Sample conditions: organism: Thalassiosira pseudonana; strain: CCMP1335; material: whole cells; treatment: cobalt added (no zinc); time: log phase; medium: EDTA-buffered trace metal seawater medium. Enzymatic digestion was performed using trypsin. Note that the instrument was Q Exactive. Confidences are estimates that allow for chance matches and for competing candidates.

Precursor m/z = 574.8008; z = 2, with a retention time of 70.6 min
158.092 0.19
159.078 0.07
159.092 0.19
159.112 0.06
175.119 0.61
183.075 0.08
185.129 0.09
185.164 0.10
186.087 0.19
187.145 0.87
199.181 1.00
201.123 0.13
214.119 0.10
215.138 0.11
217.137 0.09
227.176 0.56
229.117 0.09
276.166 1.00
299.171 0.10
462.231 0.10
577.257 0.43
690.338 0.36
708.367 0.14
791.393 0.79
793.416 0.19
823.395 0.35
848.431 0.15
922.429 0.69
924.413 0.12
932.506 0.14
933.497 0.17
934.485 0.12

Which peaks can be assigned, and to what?
158.092: y1-NH3 | 175.119: y1 | 187.145: internal-TI-CO | 199.181: a2 | 201.123: internal-ID-CO | 215.138: internal-TI | 227.176: b2 | 229.117: internal-ID | 276.166: y2 | 462.231: y4 | 577.257: y5 | 690.338: y6 | 791.393: y7 | 922.429: y8

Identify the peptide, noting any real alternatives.
1. LLMTIDADTR (prob. 99%)